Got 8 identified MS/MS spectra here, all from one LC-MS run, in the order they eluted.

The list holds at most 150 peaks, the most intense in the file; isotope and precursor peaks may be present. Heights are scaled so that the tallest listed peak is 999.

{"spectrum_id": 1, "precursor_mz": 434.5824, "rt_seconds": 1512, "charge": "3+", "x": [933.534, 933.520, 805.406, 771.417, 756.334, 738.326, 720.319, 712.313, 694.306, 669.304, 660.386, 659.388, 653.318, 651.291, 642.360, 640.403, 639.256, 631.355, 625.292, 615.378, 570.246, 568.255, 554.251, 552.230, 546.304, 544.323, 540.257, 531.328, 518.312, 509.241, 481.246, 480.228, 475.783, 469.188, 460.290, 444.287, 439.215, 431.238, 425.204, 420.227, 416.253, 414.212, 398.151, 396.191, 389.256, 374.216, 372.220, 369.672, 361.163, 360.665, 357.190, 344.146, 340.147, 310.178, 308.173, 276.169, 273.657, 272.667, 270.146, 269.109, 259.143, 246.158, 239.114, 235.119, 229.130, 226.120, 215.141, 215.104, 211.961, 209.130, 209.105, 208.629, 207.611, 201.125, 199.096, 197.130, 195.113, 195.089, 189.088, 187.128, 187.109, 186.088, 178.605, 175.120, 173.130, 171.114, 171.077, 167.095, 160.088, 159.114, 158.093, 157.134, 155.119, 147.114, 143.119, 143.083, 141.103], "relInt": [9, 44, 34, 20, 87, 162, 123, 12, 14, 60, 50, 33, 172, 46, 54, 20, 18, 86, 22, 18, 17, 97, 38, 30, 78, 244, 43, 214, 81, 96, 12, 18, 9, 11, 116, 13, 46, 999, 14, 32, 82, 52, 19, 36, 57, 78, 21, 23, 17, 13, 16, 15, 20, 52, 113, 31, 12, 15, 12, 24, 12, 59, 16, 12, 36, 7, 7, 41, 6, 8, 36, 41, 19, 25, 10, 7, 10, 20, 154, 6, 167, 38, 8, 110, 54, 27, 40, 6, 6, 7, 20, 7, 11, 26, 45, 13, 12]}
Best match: ITHPPPQAALTR, confident, 99%
Chemical formula: C58H96N18O16 | Monoisotopic mass: 1300.7252 Da | Intensity explained: 18% | Protein: Inhibin beta E chain (INHBE, P58166) | Measured neutral mass: 1300.725 Da
Annotated peaks: y1-NH3 (158.093) | y1 (175.120) | b2-H2O (197.130) | b2 (215.141) | y2-NH3 (259.143) | b5^2+ (273.657) | y2 (276.169) | y3 (389.256) | internal PPPQ (420.227) | y4 (460.290) | a5 (518.312) | y5 (531.328) | b5 (546.304) | y6-NH3 (642.360) | y6 (659.388) | b7 (771.417) | y9-NH3 (933.520)
Further peaks fit a co-eluting peptide: VAHMETSLGQAR/3 at m/z 433.89, with b2 (171.114) | y2 (246.158) | b3 (308.173) | y3 (374.216) | y4 (431.238) | b4 (439.215) | y5 (544.323) | b5 (568.255) | y6 (631.355) | b6 (669.304) | b7 (756.334)

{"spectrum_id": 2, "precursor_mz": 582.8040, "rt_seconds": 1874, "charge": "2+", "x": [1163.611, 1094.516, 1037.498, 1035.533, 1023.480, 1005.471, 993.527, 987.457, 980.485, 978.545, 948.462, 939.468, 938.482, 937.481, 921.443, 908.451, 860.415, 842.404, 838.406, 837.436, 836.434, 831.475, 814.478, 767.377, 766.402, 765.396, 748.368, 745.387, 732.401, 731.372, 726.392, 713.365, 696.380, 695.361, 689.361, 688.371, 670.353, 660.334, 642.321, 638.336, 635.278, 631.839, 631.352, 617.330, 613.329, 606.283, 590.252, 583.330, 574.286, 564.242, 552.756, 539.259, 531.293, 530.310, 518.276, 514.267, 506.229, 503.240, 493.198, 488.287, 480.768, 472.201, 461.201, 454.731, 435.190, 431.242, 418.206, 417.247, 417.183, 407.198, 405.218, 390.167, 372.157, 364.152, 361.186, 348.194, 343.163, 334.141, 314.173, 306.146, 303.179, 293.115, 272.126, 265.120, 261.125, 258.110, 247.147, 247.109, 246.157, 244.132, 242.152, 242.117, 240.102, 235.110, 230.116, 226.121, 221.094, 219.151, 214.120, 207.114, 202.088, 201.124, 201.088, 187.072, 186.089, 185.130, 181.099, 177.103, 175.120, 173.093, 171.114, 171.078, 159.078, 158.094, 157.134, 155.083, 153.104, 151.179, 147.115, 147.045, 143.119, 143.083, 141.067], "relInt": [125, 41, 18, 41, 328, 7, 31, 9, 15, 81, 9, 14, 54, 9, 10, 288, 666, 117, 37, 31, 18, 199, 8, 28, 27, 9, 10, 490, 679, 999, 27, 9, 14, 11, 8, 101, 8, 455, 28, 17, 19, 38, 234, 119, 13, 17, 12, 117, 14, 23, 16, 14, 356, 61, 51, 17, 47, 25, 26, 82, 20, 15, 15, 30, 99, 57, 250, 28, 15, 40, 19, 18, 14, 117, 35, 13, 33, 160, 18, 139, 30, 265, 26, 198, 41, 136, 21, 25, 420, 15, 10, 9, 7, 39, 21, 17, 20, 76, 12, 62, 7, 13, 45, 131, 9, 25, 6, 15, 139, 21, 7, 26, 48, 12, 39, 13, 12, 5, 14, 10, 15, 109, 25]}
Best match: GEFVTTVQQR, confident, 99%
Chemical formula: C50H81N15O17 | Monoisotopic mass: 1163.5935 Da | Intensity explained: 21% | Protein: Malate dehydrogenase, cytoplasmic (MDH1, P40925) | Measured neutral mass: 1163.593 Da
Annotated peaks: y1-NH3 (158.094) | a2 (159.078) | y1 (175.120) | b2 (187.072) | y2 (303.179) | a3 (306.146) | b3 (334.141) | internal FVT (348.194) | y3 (431.242) | y8-H2O^2+ (480.768) | y4 (530.310) | p-NH3^2+ (574.286) | y5 (631.352) | y6 (732.401) | y7 (831.475) | y8 (978.545)
Further peaks fit a co-eluting peptide: AAYEAELGDAR/2 at m/z 583.28, with b2 (143.083) | y2 (246.157) | y3 (361.186) | y4 (418.206) | b4 (435.190) | b5 (506.229) | y5 (531.293) | y6 (660.334) | y7 (731.372) | y8 (860.415) | y9 (1023.480) | y10 (1094.516)

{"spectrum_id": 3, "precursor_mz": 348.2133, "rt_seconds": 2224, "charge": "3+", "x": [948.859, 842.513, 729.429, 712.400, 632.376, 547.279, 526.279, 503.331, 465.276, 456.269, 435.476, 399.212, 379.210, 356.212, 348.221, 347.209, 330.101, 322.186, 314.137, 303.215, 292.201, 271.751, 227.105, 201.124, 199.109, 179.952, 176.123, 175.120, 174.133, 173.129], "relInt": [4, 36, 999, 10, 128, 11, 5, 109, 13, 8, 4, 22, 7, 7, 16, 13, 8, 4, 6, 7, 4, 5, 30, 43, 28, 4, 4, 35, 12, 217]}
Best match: ISLPESLKR, confident, 99%
Chemical formula: C46H83N13O14 | Monoisotopic mass: 1041.6182 Da | Intensity explained: 94% | Protein: Complement C3 (C3, P01024) | Measured neutral mass: 1041.618 Da
Annotated peaks: a2 (173.129) | a2 isotope (174.133) | y1 (175.120) | y1 isotope (176.123) | internal PE-CO (199.109) | b2 (201.124) | internal PE (227.105) | y2 (303.215) | internal PES (314.137) | y6-H2O^2+ (356.212) | y8-H2O^2+ (456.269) | y8^2+ (465.276) | y4 (503.331) | y5 (632.376) | y6-NH3 (712.400) | y6 (729.429) | y7 (842.513)

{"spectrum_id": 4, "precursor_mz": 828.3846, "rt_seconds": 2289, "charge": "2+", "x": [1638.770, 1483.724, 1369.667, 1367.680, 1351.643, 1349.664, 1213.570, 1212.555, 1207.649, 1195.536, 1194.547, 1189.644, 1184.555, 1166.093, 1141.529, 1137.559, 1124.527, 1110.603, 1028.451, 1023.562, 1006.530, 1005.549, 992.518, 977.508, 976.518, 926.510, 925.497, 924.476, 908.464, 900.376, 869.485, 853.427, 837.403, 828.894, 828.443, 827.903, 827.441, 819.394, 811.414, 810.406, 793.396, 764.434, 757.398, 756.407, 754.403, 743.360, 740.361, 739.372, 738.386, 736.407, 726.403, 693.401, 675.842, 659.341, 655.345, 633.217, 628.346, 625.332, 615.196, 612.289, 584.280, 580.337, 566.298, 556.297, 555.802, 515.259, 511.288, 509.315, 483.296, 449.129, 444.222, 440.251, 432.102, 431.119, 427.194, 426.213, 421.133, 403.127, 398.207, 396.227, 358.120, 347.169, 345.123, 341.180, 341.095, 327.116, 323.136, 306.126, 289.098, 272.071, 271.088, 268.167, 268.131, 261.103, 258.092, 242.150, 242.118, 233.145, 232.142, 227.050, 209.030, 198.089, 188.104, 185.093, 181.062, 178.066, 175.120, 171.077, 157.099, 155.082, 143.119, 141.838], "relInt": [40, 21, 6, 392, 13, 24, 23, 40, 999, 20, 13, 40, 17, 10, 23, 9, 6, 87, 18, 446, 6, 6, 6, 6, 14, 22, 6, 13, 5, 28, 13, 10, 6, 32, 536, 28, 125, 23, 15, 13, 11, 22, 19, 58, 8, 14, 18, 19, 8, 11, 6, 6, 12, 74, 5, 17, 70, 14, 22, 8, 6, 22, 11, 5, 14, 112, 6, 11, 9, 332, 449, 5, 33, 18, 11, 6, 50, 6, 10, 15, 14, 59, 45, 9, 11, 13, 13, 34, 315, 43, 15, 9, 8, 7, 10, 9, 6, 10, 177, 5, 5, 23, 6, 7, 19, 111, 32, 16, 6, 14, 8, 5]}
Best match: C[Carbamidomethyl]QC[Carbamidomethyl]PSPGLQLAPDGR, confident, 99%
Chemical formula: C67H110N22O23S2 | Monoisotopic mass: 1654.7556 Da | Intensity explained: 72% | Protein: Nephronectin (NPNT, Q6UXI9) | Measured neutral mass: 1654.755 Da
Annotated peaks: internal PG (155.082) | internal PS-CO (157.099) | y1 (175.120) | internal PS (185.093) | y2 (232.142) | y2 isotope (233.145) | internal LQ (242.150) | internal C[Carbamidomethyl]P (258.092) | a2 (261.103) | internal PGL (268.167) | b2-H2O (271.088) | b2-NH3 (272.071) | b2 (289.098) | internal C[Carbamidomethyl]PS-H2O (327.116) | internal C[Carbamidomethyl]PS (345.123) | y3 (347.169) | internal PGLQ (396.227) | a3 (421.133) | y4-H2O (426.213) | y4-NH3 (427.194) | b3-H2O (431.119) | b3-NH3 (432.102) | y4 (444.222) | b3 (449.129) | internal PGLQL (509.315) | y5 (515.259) | y11^2+ (555.802) | y6 (628.346) | b5 (633.217) | y7-H2O (738.386) | y7-NH3 (739.372) | y7 (756.407) | y8 (869.485) | b8 (900.376) | y9 (926.510) | y10-H2O (1005.549) | y10-NH3 (1006.530) | y10 (1023.562) | y11 (1110.603) | b10 (1141.529) | a11 (1184.555) | y12-H2O (1189.644) | b11-H2O (1194.547) | b11-NH3 (1195.536) | y12 (1207.649) | b11 (1212.555) | y13-H2O (1349.664) | y13 (1367.680)

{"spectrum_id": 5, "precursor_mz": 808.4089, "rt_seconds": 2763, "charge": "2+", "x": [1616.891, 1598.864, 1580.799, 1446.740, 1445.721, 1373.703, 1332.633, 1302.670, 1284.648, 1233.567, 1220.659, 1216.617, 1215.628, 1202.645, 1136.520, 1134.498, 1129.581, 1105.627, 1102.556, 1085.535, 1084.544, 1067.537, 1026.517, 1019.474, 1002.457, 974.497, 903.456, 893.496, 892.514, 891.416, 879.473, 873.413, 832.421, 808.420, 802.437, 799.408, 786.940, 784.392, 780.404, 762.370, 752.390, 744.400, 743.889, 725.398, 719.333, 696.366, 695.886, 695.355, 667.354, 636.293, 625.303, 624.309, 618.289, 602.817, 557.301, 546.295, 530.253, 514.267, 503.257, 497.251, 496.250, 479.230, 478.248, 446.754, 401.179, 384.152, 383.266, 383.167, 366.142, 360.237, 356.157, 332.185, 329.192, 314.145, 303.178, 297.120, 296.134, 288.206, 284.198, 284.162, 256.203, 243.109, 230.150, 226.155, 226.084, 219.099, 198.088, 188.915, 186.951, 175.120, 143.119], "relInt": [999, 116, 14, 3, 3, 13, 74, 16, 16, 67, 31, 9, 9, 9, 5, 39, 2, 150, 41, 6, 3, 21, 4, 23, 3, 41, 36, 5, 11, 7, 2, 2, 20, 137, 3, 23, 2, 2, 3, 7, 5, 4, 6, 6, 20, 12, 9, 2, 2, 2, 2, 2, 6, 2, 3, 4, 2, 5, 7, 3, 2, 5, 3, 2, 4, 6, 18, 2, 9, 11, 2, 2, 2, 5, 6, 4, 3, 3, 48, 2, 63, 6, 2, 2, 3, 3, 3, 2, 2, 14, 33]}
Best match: QNASLQAAITDAEQR, probable, 90%
Chemical formula: C65H110N22O26 | Monoisotopic mass: 1614.7962 Da | Intensity explained: 14% | Protein: Keratin, type II cytoskeletal 78 (KRT78, Q8N1N4) | Measured neutral mass: 1614.803 Da
Annotated peaks: y1 (175.120) | b2-NH3 (226.084) | b2 (243.109) | b3-H2O (296.134) | b3-NH3 (297.120) | y2 (303.178) | b3 (314.145) | b4-H2O (383.167) | b4-NH3 (384.152) | b4 (401.179) | y9-NH3^2+ (479.230) | b5-H2O (496.250) | y4 (503.257) | b5 (514.267) | y5 (618.289) | b6-H2O (624.309) | b6-NH3 (625.303) | b7-H2O (695.355) | y6 (719.333) | b8 (784.392) | p-H2O^2+ (799.408) | y7 (832.421) | b9-H2O (879.473) | y8 (903.456) | y9 (974.497) | y10-H2O (1084.544) | y10-NH3 (1085.535) | y10 (1102.556) | y11 (1215.628) | y12-H2O (1284.648) | y12 (1302.670) | y13 (1373.703)

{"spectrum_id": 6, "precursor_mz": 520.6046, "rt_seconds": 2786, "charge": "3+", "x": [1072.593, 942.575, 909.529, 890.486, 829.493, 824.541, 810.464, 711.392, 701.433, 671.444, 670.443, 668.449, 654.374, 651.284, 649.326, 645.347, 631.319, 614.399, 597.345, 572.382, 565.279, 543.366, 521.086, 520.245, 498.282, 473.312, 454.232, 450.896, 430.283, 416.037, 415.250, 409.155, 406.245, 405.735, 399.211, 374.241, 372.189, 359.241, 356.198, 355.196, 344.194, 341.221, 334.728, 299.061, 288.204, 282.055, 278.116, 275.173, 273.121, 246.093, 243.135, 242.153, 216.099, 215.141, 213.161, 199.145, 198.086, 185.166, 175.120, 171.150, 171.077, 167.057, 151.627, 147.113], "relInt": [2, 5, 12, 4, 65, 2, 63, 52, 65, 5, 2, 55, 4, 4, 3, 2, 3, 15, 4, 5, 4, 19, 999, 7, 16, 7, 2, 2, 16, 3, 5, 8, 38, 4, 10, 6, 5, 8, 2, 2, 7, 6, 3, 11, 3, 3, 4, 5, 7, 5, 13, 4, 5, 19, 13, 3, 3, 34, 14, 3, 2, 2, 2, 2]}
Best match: LEMNYVVGGVVSHR, confident, 99%
Chemical formula: C68H110N20O20S | Monoisotopic mass: 1558.7926 Da | Intensity explained: 13% | Protein: Fibulin-1 (FBLN1, P23142) | Measured neutral mass: 1558.792 Da
Annotated peaks: y1 (175.120) | a2 (215.141) | b2 (243.135) | y7^2+ (356.198) | y3 (399.211) | y8^2+ (405.735) | internal MNY (409.155) | y4 (498.282) | y5 (597.345) | b5 (651.284) | y6 (654.374) | y7 (711.392) | y8 (810.464) | y9 (909.529) | y10 (1072.593)
Further peaks fit a co-eluting peptide: VLQSALAAIR/2 at m/z 521.32, with b2 (213.161) | y2 (288.204) | b3 (341.221) | y3 (359.241) | y5 (543.366) | y6 (614.399) | y7 (701.433) | y8 (829.493) | y9 (942.575)

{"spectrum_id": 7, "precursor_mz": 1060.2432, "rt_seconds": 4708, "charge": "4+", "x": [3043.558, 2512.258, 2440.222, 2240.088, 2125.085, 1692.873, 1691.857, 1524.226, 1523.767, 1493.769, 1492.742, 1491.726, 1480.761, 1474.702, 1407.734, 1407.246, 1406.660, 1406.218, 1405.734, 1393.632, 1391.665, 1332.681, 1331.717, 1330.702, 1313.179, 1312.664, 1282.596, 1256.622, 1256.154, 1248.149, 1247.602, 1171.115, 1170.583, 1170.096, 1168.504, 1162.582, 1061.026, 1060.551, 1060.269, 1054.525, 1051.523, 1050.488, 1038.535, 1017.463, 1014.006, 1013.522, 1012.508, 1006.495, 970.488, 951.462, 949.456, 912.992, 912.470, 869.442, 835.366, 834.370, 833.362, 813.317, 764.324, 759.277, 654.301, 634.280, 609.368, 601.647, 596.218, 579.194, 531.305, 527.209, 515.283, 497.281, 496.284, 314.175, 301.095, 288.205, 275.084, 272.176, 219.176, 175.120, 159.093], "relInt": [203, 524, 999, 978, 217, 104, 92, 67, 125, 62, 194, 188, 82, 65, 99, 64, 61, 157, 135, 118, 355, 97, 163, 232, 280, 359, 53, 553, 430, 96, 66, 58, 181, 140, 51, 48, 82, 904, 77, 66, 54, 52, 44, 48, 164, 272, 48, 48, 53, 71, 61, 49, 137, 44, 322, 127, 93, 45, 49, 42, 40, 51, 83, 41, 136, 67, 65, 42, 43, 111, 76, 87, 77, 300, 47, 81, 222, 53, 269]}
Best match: GTC[Carbamidomethyl]NYYANSYSFWLATVDVSDM[Oxidation]FSKPQSETLKAGDLR, probable, 85%
Chemical formula: C187H277N47O62S2 | Monoisotopic mass: 4236.9409 Da | Intensity explained: 35% | Protein: Collagen alpha-5(IV) chain (COL4A5, P29400) | Measured neutral mass: 4236.944 Da
Annotated peaks: W immonium (159.093) | y1 (175.120) | y2 (288.205) | b3-H2O (301.095) | internal VDV (314.175) | b5-NH3 (579.194) | b5 (596.218) | b6 (759.277) | y16^2+ (912.470) | y18^2+ (1013.522) | y19-NH3^2+ (1054.525) | y21^2+ (1170.096) | y23-NH3^2+ (1247.602) | y24^2+ (1312.664) | y25^2+ (1405.734) | y19 (2125.085) | y20 (2240.088) | y22 (2440.222)

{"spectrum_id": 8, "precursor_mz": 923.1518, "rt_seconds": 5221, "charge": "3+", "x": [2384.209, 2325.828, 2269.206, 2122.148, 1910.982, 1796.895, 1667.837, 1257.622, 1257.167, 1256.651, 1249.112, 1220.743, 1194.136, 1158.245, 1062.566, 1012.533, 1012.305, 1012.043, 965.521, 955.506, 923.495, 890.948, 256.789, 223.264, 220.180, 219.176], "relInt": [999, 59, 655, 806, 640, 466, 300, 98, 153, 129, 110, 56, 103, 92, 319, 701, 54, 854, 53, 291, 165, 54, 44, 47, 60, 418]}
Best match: VGVQDFVLLENFTSEAAFIENLRR, probable, 90%
Chemical formula: C125H195N33O38 | Monoisotopic mass: 2766.4341 Da | Intensity explained: 58% | Protein: Unconventional myosin-Ic (MYO1C, O00159) | Measured neutral mass: 2766.434 Da
Annotated peaks: y16^2+ (955.506) | y17^2+ (1012.043) | y21^2+ (1256.651) | y14 (1667.837) | y15 (1796.895) | y18 (2122.148) | y19 (2269.206) | y20 (2384.209)

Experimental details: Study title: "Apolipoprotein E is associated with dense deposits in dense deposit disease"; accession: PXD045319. The sample was taken from Homo sapiens. Sample conditions: material: laser-microdissected glomeruli (FFPE kidney biopsy); clinical group: dense deposit disease. For digestion, trypsin was used.